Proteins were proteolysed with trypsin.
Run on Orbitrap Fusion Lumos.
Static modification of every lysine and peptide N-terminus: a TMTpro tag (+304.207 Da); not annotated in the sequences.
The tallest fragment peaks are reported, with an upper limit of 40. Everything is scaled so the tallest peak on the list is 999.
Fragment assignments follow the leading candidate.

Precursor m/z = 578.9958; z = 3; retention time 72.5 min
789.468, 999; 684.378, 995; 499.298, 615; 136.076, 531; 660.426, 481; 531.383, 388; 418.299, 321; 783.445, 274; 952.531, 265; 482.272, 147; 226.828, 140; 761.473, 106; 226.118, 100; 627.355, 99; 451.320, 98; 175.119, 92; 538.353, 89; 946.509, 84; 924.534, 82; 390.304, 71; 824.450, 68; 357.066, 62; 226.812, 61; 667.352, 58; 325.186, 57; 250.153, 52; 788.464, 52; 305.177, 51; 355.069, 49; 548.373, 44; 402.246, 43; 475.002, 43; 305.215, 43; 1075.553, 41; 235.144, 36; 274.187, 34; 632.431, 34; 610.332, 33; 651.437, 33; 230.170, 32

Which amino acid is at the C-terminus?
Arginine (R)

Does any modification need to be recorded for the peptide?
No modification to report.

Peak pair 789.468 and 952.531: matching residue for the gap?
Taking the difference yields 163.063, in agreement with tyrosine (Y), residue mass 163.063.

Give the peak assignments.
- y1, 175.119
- y2, 274.187
- y3, 402.246
- y4, 499.298
- y4++, 250.153
- y5, 627.355
- y6, 684.378
- y7, 783.445
- y8, 946.509
- y9, 1075.553
- b1, 418.299
- b2, 531.383
- b3, 660.426
- b4, 789.468
- b5, 952.531
- y4-NH3, 482.272
- y5-NH3, 610.332
- y6-NH3, 667.352
- a1, 390.304
- a3, 632.431
- a4, 761.473
- a5, 924.534
- internal QP, 226.118
- internal PQV, 325.186
- imm Y, 136.076
- cleaved tag, 305.215

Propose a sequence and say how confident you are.
LLEEYVGQPQVR
Probability correct: 99%

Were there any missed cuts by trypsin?
The peptide contains none.

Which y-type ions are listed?
y1, y2, y3, y4, y5, y6, y7, y8 and y9.

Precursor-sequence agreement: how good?
The theoretical value, m/z 578.9952, yields a relative error of +1.1 ppm.